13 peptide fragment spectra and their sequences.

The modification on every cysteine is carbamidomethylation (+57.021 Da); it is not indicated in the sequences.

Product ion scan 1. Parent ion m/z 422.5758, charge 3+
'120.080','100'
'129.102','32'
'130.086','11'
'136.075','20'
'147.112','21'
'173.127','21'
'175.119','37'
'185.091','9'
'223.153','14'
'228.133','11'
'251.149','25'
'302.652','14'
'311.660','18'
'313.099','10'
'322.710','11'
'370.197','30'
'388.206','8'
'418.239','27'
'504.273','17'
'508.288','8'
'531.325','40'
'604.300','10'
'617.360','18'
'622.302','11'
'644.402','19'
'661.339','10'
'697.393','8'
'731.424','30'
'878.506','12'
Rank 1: HLHFSIIKDR
Posterior probability: 0.99
Modified residues: none
Monoisotopic mass: 1264.7040 Da
Bonds covered: 6 of 9
Measured neutral mass: 1264.706 Da
Annotation:
'120.080','100' = imm F
'129.102','32' = ?
'130.086','11' = ?
'136.075','20' = ?
'147.112','21' = ?
'173.127','21' = ?
'175.119','37' = y1+
'185.091','9' = ?
'223.153','14' = a2+
'228.133','11' = ?
'251.149','25' = b2+
'302.652','14' = b5-H2O++
'311.660','18' = b5++
'313.099','10' = ?
'322.710','11' = y5++
'370.197','30' = b3-H2O+
'388.206','8' = b3+
'418.239','27' = y3+
'504.273','17' = ?
'508.288','8' = y8++
'531.325','40' = y4+
'604.300','10' = b5-H2O+
'617.360','18' = ?
'622.302','11' = b5+
'644.402','19' = y5+
'661.339','10' = ?
'697.393','8' = ?
'731.424','30' = ?
'878.506','12' = y7+

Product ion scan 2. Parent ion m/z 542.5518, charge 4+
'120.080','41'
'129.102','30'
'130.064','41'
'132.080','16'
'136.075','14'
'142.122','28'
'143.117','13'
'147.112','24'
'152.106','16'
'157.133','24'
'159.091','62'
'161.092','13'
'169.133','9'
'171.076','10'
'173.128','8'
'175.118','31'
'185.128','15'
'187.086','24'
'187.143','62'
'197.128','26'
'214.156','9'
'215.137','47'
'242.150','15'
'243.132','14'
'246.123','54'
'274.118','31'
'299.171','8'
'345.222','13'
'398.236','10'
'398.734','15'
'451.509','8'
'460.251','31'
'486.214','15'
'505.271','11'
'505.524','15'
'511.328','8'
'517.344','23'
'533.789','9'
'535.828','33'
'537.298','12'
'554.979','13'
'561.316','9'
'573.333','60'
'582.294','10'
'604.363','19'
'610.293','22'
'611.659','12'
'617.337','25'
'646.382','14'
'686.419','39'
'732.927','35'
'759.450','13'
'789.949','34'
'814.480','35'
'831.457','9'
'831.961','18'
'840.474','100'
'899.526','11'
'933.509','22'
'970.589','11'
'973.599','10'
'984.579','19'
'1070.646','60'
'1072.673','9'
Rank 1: LTSWTNSGLHPTILETLKR
Posterior probability: 0.99
Modified residues: none
Monoisotopic mass: 2166.1797 Da
Bonds covered: 11 of 18
Measured neutral mass: 2166.178 Da
Annotation:
'120.080','41' = ?
'129.102','30' = ?
'130.064','41' = ?
'132.080','16' = ?
'136.075','14' = ?
'142.122','28' = ?
'143.117','13' = ?
'147.112','24' = ?
'152.106','16' = ?
'157.133','24' = ?
'159.091','62' = imm W
'161.092','13' = ?
'169.133','9' = ?
'171.076','10' = ?
'173.128','8' = ?
'175.118','31' = y1+
'185.128','15' = ?
'187.086','24' = ?
'187.143','62' = a2+
'197.128','26' = b2-H2O+
'214.156','9' = ?
'215.137','47' = b2+
'242.150','15' = ?
'243.132','14' = int(LE)
'246.123','54' = int(SW-CO)
'274.118','31' = int(SW)
'299.171','8' = ?
'345.222','13' = ?
'398.236','10' = ?
'398.734','15' = ?
'451.509','8' = ?
'460.251','31' = ?
'486.214','15' = ?
'505.271','11' = ?
'505.524','15' = ?
'511.328','8' = ?
'517.344','23' = y4+
'533.789','9' = ?
'535.828','33' = y9++
'537.298','12' = ?
'554.979','13' = ?
'561.316','9' = ?
'573.333','60' = ?
'582.294','10' = ?
'604.363','19' = y10++
'610.293','22' = ?
'611.659','12' = ?
'617.337','25' = ?
'646.382','14' = y5+
'686.419','39' = ?
'732.927','35' = y13++
'759.450','13' = ?
'789.949','34' = y14++
'814.480','35' = ?
'831.457','9' = y15-H2O++
'831.961','18' = y15-NH3++
'840.474','100' = y15++
'899.526','11' = ?
'933.509','22' = y16++
'970.589','11' = ?
'973.599','10' = y8+
'984.579','19' = ?
'1070.646','60' = y9+
'1072.673','9' = ?

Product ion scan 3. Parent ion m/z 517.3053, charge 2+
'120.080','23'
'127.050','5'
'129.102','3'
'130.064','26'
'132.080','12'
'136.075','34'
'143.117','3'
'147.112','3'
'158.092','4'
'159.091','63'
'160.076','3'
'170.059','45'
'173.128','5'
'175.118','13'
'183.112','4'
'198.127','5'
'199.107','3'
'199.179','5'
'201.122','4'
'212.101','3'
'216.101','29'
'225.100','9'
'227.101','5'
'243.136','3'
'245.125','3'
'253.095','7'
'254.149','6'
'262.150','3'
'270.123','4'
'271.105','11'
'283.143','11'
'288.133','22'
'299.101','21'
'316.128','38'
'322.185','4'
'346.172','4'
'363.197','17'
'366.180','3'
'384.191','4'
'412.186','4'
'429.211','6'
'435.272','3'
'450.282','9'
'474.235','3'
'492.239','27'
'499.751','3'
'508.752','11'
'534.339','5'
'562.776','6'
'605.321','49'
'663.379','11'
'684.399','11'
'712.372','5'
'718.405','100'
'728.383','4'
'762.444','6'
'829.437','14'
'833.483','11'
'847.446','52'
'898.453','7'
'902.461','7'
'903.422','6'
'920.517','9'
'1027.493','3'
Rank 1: LSAVEVFLR
Posterior probability: 0.90
Modified residues: none
Monoisotopic mass: 1032.5968 Da
Bonds covered: 7 of 8
Measured neutral mass: 1032.596 Da
Annotation:
'120.080','23' = imm F
'127.050','5' = ?
'129.102','3' = ?
'130.064','26' = ?
'132.080','12' = ?
'136.075','34' = ?
'143.117','3' = ?
'147.112','3' = ?
'158.092','4' = y1-NH3+
'159.091','63' = ?
'160.076','3' = ?
'170.059','45' = ?
'173.128','5' = a2+
'175.118','13' = y1+
'183.112','4' = b2-H2O+
'198.127','5' = ?
'199.107','3' = ?
'199.179','5' = ?
'201.122','4' = b2+
'212.101','3' = ?
'216.101','29' = ?
'225.100','9' = ?
'227.101','5' = ?
'243.136','3' = ?
'245.125','3' = ?
'253.095','7' = ?
'254.149','6' = b3-H2O+
'262.150','3' = ?
'270.123','4' = ?
'271.105','11' = ?
'283.143','11' = ?
'288.133','22' = ?
'299.101','21' = ?
'316.128','38' = ?
'322.185','4' = ?
'346.172','4' = ?
'363.197','17' = ?
'366.180','3' = ?
'384.191','4' = ?
'412.186','4' = ?
'429.211','6' = ?
'435.272','3' = y3+
'450.282','9' = ?
'474.235','3' = ?
'492.239','27' = ?
'499.751','3' = ?
'508.752','11' = ?
'534.339','5' = y4+
'562.776','6' = ?
'605.321','49' = ?
'663.379','11' = y5+
'684.399','11' = ?
'712.372','5' = ?
'718.405','100' = ?
'728.383','4' = ?
'762.444','6' = y6+
'829.437','14' = ?
'833.483','11' = y7+
'847.446','52' = ?
'898.453','7' = ?
'902.461','7' = ?
'903.422','6' = ?
'920.517','9' = y8+
'1027.493','3' = ?

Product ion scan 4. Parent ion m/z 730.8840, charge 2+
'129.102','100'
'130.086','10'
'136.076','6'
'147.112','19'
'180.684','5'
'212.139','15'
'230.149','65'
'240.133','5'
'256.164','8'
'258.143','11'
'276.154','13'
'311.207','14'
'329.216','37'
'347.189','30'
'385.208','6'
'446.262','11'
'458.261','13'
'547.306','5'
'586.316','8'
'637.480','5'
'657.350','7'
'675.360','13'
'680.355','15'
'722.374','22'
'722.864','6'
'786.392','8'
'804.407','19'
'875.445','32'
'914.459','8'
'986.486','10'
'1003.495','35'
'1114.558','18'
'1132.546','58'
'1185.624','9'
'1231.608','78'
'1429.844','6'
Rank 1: TKVEQAEQTVAEK
Posterior probability: 0.99
Modified residues: none
Monoisotopic mass: 1459.7518 Da
Bonds covered: 12 of 12
Measured neutral mass: 1459.753 Da
Annotation:
'129.102','100' = y1-H2O+
'130.086','10' = y1-NH3+
'136.076','6' = ?
'147.112','19' = y1+
'180.684','5' = ?
'212.139','15' = b2-H2O+
'230.149','65' = b2+
'240.133','5' = ?
'256.164','8' = ?
'258.143','11' = y2-H2O+
'276.154','13' = y2+
'311.207','14' = b3-H2O+
'329.216','37' = b3+
'347.189','30' = y3+
'385.208','6' = ?
'446.262','11' = y4+
'458.261','13' = b4+
'547.306','5' = y5+
'586.316','8' = b5+
'637.480','5' = ?
'657.350','7' = b6+
'675.360','13' = y6+
'680.355','15' = y12++
'722.374','22' = precursor-NH3++
'722.864','6' = ?
'786.392','8' = b7+
'804.407','19' = y7+
'875.445','32' = y8+
'914.459','8' = b8+
'986.486','10' = y9-NH3+
'1003.495','35' = y9+
'1114.558','18' = b10+
'1132.546','58' = y10+
'1185.624','9' = b11+
'1231.608','78' = y11+
'1429.844','6' = ?

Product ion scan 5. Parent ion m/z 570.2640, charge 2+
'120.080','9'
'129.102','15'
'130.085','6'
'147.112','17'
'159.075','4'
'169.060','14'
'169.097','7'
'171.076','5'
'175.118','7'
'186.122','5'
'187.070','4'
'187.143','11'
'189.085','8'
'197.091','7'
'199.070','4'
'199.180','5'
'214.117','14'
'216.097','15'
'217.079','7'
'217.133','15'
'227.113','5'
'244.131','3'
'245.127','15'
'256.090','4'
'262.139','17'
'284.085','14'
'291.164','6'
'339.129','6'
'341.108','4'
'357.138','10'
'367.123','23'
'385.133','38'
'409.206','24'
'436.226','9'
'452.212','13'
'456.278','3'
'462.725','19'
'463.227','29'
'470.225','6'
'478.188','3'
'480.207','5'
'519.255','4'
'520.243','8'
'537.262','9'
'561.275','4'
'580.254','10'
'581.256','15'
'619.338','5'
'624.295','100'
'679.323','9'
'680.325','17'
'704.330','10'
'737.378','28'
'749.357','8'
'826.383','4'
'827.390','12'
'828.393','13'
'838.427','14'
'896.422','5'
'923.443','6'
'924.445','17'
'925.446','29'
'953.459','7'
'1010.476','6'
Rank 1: EGDTISQFDK
Posterior probability: 0.99
Modified residues: none
Monoisotopic mass: 1138.5142 Da
Bonds covered: 9 of 9
Measured neutral mass: 1138.513 Da
Annotation:
'120.080','9' = imm F
'129.102','15' = y1-H2O+
'130.085','6' = y1-NH3+
'147.112','17' = y1+
'159.075','4' = a2+
'169.060','14' = b2-H2O+
'169.097','7' = ?
'171.076','5' = ?
'175.118','7' = ?
'186.122','5' = ?
'187.070','4' = b2+
'187.143','11' = ?
'189.085','8' = int(DT-CO)
'197.091','7' = ?
'199.070','4' = int(DT-H2O)
'199.180','5' = ?
'214.117','14' = ?
'216.097','15' = int(SQ)
'217.079','7' = int(DT)
'217.133','15' = ?
'227.113','5' = ?
'244.131','3' = y2-H2O+
'245.127','15' = ?
'256.090','4' = ?
'262.139','17' = y2+
'284.085','14' = b3-H2O+
'291.164','6' = ?
'339.129','6' = ?
'341.108','4' = ?
'357.138','10' = ?
'367.123','23' = ?
'385.133','38' = b4-H2O+
'409.206','24' = y3+
'436.226','9' = ?
'452.212','13' = ?
'456.278','3' = ?
'462.725','19' = ?
'463.227','29' = ?
'470.225','6' = ?
'478.188','3' = int(SQFD)
'480.207','5' = ?
'519.255','4' = y4-H2O+
'520.243','8' = ?
'537.262','9' = y4+
'561.275','4' = ?
'580.254','10' = ?
'581.256','15' = ?
'619.338','5' = ?
'624.295','100' = y5+
'679.323','9' = ?
'680.325','17' = ?
'704.330','10' = ?
'737.378','28' = y6+
'749.357','8' = ?
'826.383','4' = ?
'827.390','12' = ?
'828.393','13' = ?
'838.427','14' = y7+
'896.422','5' = ?
'923.443','6' = ?
'924.445','17' = ?
'925.446','29' = ?
'953.459','7' = y8+
'1010.476','6' = y9+

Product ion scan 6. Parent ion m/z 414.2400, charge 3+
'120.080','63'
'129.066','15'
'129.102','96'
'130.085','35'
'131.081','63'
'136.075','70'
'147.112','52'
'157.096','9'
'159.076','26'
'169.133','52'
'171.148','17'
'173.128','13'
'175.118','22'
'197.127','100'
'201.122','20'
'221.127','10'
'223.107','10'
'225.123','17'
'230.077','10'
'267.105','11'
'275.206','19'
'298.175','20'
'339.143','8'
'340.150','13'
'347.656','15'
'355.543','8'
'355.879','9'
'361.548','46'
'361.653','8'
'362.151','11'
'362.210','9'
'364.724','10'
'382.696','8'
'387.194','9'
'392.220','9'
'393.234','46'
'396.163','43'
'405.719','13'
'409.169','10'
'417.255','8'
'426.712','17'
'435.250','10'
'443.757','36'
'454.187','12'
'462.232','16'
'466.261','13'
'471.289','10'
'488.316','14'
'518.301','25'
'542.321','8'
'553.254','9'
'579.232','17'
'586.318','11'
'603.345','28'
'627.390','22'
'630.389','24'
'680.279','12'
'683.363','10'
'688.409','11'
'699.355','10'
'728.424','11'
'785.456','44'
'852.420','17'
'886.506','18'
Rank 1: SAPVTPAVTNKR
Posterior probability: 0.99
Modified residues: none
Monoisotopic mass: 1239.6935 Da
Bonds covered: 7 of 11
Measured neutral mass: 1239.698 Da
Annotation:
'120.080','63' = ?
'129.066','15' = ?
'129.102','96' = ?
'130.085','35' = ?
'131.081','63' = a2+
'136.075','70' = ?
'147.112','52' = ?
'157.096','9' = ?
'159.076','26' = b2+
'169.133','52' = ?
'171.148','17' = ?
'173.128','13' = ?
'175.118','22' = y1+
'197.127','100' = ?
'201.122','20' = ?
'221.127','10' = ?
'223.107','10' = ?
'225.123','17' = ?
'230.077','10' = ?
'267.105','11' = ?
'275.206','19' = ?
'298.175','20' = int(PVT)
'339.143','8' = ?
'340.150','13' = ?
'347.656','15' = ?
'355.543','8' = ?
'355.879','9' = ?
'361.548','46' = y10+++
'361.653','8' = ?
'362.151','11' = ?
'362.210','9' = ?
'364.724','10' = ?
'382.696','8' = ?
'387.194','9' = ?
'392.220','9' = ?
'393.234','46' = y7++
'396.163','43' = ?
'405.719','13' = ?
'409.169','10' = ?
'417.255','8' = y3+
'426.712','17' = ?
'435.250','10' = ?
'443.757','36' = y8++
'454.187','12' = ?
'462.232','16' = ?
'466.261','13' = int(PVTPA)
'471.289','10' = ?
'488.316','14' = ?
'518.301','25' = y4+
'542.321','8' = ?
'553.254','9' = ?
'579.232','17' = ?
'586.318','11' = ?
'603.345','28' = ?
'627.390','22' = ?
'630.389','24' = ?
'680.279','12' = ?
'683.363','10' = ?
'688.409','11' = y6+
'699.355','10' = ?
'728.424','11' = ?
'785.456','44' = y7+
'852.420','17' = ?
'886.506','18' = y8+

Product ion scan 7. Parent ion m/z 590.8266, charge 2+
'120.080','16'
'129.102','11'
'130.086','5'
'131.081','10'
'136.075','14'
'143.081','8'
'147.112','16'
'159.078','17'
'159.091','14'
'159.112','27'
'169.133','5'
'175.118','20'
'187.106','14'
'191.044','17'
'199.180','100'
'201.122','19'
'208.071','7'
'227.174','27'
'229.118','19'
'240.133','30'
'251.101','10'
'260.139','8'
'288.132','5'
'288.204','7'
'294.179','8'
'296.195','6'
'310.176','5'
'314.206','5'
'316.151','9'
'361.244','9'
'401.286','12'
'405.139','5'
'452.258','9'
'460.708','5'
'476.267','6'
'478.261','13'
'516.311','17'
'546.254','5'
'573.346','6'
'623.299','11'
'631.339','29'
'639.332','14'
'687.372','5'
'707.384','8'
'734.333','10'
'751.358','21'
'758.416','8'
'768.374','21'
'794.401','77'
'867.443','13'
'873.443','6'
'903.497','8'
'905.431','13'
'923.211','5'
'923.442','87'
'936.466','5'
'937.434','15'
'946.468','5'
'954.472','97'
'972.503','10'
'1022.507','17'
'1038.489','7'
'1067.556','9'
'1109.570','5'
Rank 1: LISVEYDTLK
Posterior probability: 0.99
Modified residues: none
Monoisotopic mass: 1179.6387 Da
Bonds covered: 8 of 9
Measured neutral mass: 1179.639 Da
Annotation:
'120.080','16' = ?
'129.102','11' = y1-H2O+
'130.086','5' = y1-NH3+
'131.081','10' = ?
'136.075','14' = imm Y
'143.081','8' = ?
'147.112','16' = y1+
'159.078','17' = ?
'159.091','14' = ?
'159.112','27' = ?
'169.133','5' = ?
'175.118','20' = ?
'187.106','14' = ?
'191.044','17' = ?
'199.180','100' = a2+
'201.122','19' = ?
'208.071','7' = ?
'227.174','27' = b2+
'229.118','19' = ?
'240.133','30' = ?
'251.101','10' = ?
'260.139','8' = ?
'288.132','5' = ?
'288.204','7' = ?
'294.179','8' = ?
'296.195','6' = b3-H2O+
'310.176','5' = ?
'314.206','5' = b3+
'316.151','9' = int(SVE)
'361.244','9' = y3+
'401.286','12' = ?
'405.139','5' = ?
'452.258','9' = ?
'460.708','5' = ?
'476.267','6' = y4+
'478.261','13' = ?
'516.311','17' = ?
'546.254','5' = ?
'573.346','6' = ?
'623.299','11' = ?
'631.339','29' = ?
'639.332','14' = y5+
'687.372','5' = b6-H2O+
'707.384','8' = ?
'734.333','10' = ?
'751.358','21' = ?
'758.416','8' = ?
'768.374','21' = y6+
'794.401','77' = ?
'867.443','13' = y7+
'873.443','6' = ?
'903.497','8' = ?
'905.431','13' = ?
'923.211','5' = ?
'923.442','87' = ?
'936.466','5' = y8-H2O+
'937.434','15' = ?
'946.468','5' = ?
'954.472','97' = y8+
'972.503','10' = ?
'1022.507','17' = ?
'1038.489','7' = ?
'1067.556','9' = y9+
'1109.570','5' = ?

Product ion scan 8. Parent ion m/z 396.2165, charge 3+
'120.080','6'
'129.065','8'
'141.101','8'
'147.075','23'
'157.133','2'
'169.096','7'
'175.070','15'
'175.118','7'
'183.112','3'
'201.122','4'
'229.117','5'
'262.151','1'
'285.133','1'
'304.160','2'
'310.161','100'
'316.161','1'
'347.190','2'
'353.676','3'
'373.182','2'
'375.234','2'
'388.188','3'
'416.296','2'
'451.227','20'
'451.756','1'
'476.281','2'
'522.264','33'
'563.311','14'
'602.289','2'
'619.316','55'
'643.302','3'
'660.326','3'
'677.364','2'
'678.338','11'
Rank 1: FHSNADVLKR
Posterior probability: 0.90
Modified residues: none
Monoisotopic mass: 1185.6255 Da
Bonds covered: 4 of 9
Measured neutral mass: 1185.628 Da
Annotation:
'120.080','6' = imm F
'129.065','8' = ?
'141.101','8' = ?
'147.075','23' = ?
'157.133','2' = ?
'169.096','7' = ?
'175.070','15' = ?
'175.118','7' = y1+
'183.112','3' = ?
'201.122','4' = ?
'229.117','5' = ?
'262.151','1' = ?
'285.133','1' = b2+
'304.160','2' = ?
'310.161','100' = ?
'316.161','1' = ?
'347.190','2' = y9+++
'353.676','3' = ?
'373.182','2' = ?
'375.234','2' = ?
'388.188','3' = ?
'416.296','2' = y3+
'451.227','20' = ?
'451.756','1' = y8++
'476.281','2' = ?
'522.264','33' = ?
'563.311','14' = ?
'602.289','2' = ?
'619.316','55' = ?
'643.302','3' = ?
'660.326','3' = ?
'677.364','2' = ?
'678.338','11' = ?

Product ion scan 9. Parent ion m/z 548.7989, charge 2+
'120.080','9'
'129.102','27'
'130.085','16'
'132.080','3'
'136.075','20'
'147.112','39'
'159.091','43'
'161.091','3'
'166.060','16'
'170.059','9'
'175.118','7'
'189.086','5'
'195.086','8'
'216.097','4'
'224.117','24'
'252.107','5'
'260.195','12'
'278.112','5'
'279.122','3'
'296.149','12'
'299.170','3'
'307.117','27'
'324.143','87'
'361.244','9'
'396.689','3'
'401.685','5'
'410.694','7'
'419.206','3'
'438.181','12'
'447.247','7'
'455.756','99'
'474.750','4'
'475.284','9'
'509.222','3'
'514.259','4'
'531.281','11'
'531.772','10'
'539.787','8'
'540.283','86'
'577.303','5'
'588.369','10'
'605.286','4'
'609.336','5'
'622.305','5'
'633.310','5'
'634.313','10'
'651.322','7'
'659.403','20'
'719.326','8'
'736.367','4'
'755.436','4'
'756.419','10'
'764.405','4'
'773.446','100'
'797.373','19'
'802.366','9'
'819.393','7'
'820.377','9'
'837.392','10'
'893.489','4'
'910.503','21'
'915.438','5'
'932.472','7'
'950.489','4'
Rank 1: WHNALNTLK
Posterior probability: 0.99
Modified residues: none
Monoisotopic mass: 1095.5825 Da
Bonds covered: 8 of 8
Measured neutral mass: 1095.583 Da
Annotation:
'120.080','9' = ?
'129.102','27' = y1-H2O+
'130.085','16' = y1-NH3+
'132.080','3' = ?
'136.075','20' = ?
'147.112','39' = y1+
'159.091','43' = imm W
'161.091','3' = ?
'166.060','16' = ?
'170.059','9' = ?
'175.118','7' = ?
'189.086','5' = ?
'195.086','8' = ?
'216.097','4' = int(NT)
'224.117','24' = ?
'252.107','5' = int(HN)
'260.195','12' = y2+
'278.112','5' = ?
'279.122','3' = ?
'296.149','12' = a2+
'299.170','3' = int(NAL)
'307.117','27' = ?
'324.143','87' = b2+
'361.244','9' = y3+
'396.689','3' = ?
'401.685','5' = ?
'410.694','7' = ?
'419.206','3' = b7++
'438.181','12' = b3+
'447.247','7' = y8-NH3++
'455.756','99' = y8++
'474.750','4' = ?
'475.284','9' = y4+
'509.222','3' = b4+
'514.259','4' = ?
'531.281','11' = ?
'531.772','10' = ?
'539.787','8' = precursor-H2O++
'540.283','86' = precursor-NH3++
'577.303','5' = ?
'588.369','10' = y5+
'605.286','4' = ?
'609.336','5' = ?
'622.305','5' = b5+
'633.310','5' = ?
'634.313','10' = ?
'651.322','7' = ?
'659.403','20' = y6+
'719.326','8' = b6-NH3+
'736.367','4' = ?
'755.436','4' = y7-H2O+
'756.419','10' = y7-NH3+
'764.405','4' = ?
'773.446','100' = y7+
'797.373','19' = ?
'802.366','9' = ?
'819.393','7' = ?
'820.377','9' = ?
'837.392','10' = b7+
'893.489','4' = ?
'910.503','21' = y8+
'915.438','5' = ?
'932.472','7' = b8-H2O+
'950.489','4' = ?

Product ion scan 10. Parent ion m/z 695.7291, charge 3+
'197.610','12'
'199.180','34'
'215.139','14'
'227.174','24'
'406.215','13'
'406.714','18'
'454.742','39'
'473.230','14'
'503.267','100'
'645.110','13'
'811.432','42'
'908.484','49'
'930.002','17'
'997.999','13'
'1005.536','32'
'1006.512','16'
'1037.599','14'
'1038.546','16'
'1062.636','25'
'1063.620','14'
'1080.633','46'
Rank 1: LLASDRLPITPPPGIAGPDGK
Posterior probability: 0.90
Modified residues: none
Monoisotopic mass: 2084.1630 Da
Bonds covered: 5 of 20
Measured neutral mass: 2084.165 Da
Annotation:
'197.610','12' = ?
'199.180','34' = a2+
'215.139','14' = int(IT)
'227.174','24' = b2+
'406.215','13' = y9++
'406.714','18' = ?
'454.742','39' = y10++
'473.230','14' = y5+
'503.267','100' = y11++
'645.110','13' = ?
'811.432','42' = y9+
'908.484','49' = y10+
'930.002','17' = y19++
'997.999','13' = ?
'1005.536','32' = y11+
'1006.512','16' = ?
'1037.599','14' = ?
'1038.546','16' = ?
'1062.636','25' = b10-H2O+
'1063.620','14' = b10-NH3+
'1080.633','46' = b10+

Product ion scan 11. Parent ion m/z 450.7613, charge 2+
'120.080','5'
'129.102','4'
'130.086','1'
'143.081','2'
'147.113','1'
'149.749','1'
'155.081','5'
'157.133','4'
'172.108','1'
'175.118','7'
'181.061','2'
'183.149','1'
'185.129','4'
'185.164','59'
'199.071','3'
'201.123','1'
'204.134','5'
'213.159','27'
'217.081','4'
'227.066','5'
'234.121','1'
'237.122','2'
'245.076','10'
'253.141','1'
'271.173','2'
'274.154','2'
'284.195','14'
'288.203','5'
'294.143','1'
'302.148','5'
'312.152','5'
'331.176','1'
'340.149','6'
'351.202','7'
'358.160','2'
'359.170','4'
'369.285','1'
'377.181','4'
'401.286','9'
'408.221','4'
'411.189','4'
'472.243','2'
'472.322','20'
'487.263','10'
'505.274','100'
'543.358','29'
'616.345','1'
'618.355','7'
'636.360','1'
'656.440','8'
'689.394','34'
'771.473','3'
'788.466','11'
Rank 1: EDIAALLR
Posterior probability: 0.99
Modified residues: none
Monoisotopic mass: 899.5076 Da
Bonds covered: 7 of 7
Measured neutral mass: 899.508 Da
Annotation:
'120.080','5' = ?
'129.102','4' = ?
'130.086','1' = ?
'143.081','2' = ?
'147.113','1' = ?
'149.749','1' = ?
'155.081','5' = ?
'157.133','4' = ?
'172.108','1' = ?
'175.118','7' = y1+
'181.061','2' = ?
'183.149','1' = ?
'185.129','4' = ?
'185.164','59' = ?
'199.071','3' = ?
'201.123','1' = ?
'204.134','5' = ?
'213.159','27' = ?
'217.081','4' = a2+
'227.066','5' = b2-H2O+
'234.121','1' = ?
'237.122','2' = ?
'245.076','10' = b2+
'253.141','1' = ?
'271.173','2' = y2-NH3+
'274.154','2' = ?
'284.195','14' = ?
'288.203','5' = y2+
'294.143','1' = ?
'302.148','5' = ?
'312.152','5' = ?
'331.176','1' = ?
'340.149','6' = b3-H2O+
'351.202','7' = ?
'358.160','2' = b3+
'359.170','4' = ?
'369.285','1' = ?
'377.181','4' = ?
'401.286','9' = y3+
'408.221','4' = ?
'411.189','4' = b4-H2O+
'472.243','2' = ?
'472.322','20' = y4+
'487.263','10' = ?
'505.274','100' = ?
'543.358','29' = y5+
'616.345','1' = ?
'618.355','7' = ?
'636.360','1' = ?
'656.440','8' = y6+
'689.394','34' = ?
'771.473','3' = y7+
'788.466','11' = ?

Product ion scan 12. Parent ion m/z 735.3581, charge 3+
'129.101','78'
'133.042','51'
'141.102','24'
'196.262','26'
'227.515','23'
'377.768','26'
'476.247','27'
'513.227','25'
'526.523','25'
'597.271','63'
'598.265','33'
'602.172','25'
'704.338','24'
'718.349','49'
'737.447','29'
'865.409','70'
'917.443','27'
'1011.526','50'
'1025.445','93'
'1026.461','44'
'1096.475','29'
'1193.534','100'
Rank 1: KLPVVAENCPACFNQATER
Posterior probability: 0.90
Modified residues: only the fixed ones
Monoisotopic mass: 2203.0514 Da
Bonds covered: 7 of 18
Measured neutral mass: 2203.052 Da
Annotation:
'129.101','78' = ?
'133.042','51' = imm C(cam)
'141.102','24' = ?
'196.262','26' = ?
'227.515','23' = ?
'377.768','26' = ?
'476.247','27' = y4+
'513.227','25' = y8++
'526.523','25' = ?
'597.271','63' = y10++
'598.265','33' = ?
'602.172','25' = ?
'704.338','24' = ?
'718.349','49' = y6+
'737.447','29' = b7+
'865.409','70' = y7+
'917.443','27' = ?
'1011.526','50' = b9+
'1025.445','93' = y8+
'1026.461','44' = ?
'1096.475','29' = y9+
'1193.534','100' = y10+

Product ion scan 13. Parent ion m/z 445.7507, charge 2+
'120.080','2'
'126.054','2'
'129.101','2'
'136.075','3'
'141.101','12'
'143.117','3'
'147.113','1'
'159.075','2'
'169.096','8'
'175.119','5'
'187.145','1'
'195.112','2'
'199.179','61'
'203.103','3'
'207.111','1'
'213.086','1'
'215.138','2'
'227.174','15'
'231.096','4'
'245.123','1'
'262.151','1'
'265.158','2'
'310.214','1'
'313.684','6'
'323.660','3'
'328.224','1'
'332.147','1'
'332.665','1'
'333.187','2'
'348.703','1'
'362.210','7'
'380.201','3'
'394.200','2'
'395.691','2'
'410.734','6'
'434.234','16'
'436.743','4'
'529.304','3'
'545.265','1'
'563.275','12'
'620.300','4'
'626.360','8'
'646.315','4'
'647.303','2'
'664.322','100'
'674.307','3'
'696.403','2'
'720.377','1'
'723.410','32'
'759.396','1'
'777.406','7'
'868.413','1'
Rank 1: LITETASR
Posterior probability: 0.99
Modified residues: none
Monoisotopic mass: 889.4869 Da
Bonds covered: 7 of 7
Measured neutral mass: 889.487 Da
Annotation:
'120.080','2' = ?
'126.054','2' = ?
'129.101','2' = ?
'136.075','3' = ?
'141.101','12' = ?
'143.117','3' = ?
'147.113','1' = ?
'159.075','2' = int(AS)
'169.096','8' = ?
'175.119','5' = y1+
'187.145','1' = int(IT-CO)
'195.112','2' = ?
'199.179','61' = a2+
'203.103','3' = int(TE-CO)
'207.111','1' = ?
'213.086','1' = int(TE-H2O)
'215.138','2' = int(IT)
'227.174','15' = b2+
'231.096','4' = int(TE)
'245.123','1' = y2-NH3+
'262.151','1' = y2+
'265.158','2' = ?
'310.214','1' = b3-H2O+
'313.684','6' = ?
'323.660','3' = y6-H2O++
'328.224','1' = b3+
'332.147','1' = int(TET)
'332.665','1' = y6++
'333.187','2' = y3+
'348.703','1' = ?
'362.210','7' = ?
'380.201','3' = y7-H2O++
'394.200','2' = ?
'395.691','2' = ?
'410.734','6' = ?
'434.234','16' = y4+
'436.743','4' = precursor-H2O++
'529.304','3' = ?
'545.265','1' = y5-H2O+
'563.275','12' = y5+
'620.300','4' = ?
'626.360','8' = ?
'646.315','4' = y6-H2O+
'647.303','2' = y6-NH3+
'664.322','100' = y6+
'674.307','3' = ?
'696.403','2' = ?
'720.377','1' = ?
'723.410','32' = ?
'759.396','1' = y7-H2O+
'777.406','7' = y7+
'868.413','1' = ?

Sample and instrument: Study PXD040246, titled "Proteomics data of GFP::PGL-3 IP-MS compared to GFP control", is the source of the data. The sample is from Caenorhabditis elegans. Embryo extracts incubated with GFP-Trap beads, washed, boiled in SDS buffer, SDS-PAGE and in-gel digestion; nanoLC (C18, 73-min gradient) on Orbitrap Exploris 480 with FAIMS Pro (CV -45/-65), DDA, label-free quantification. The sample: material: embryos; treatment: heat stress (26 °C); extract: GFP-Trap immunoprecipitation. Digestion protease: trypsin. These are HCD spectra acquired on Orbitrap Exploris 480.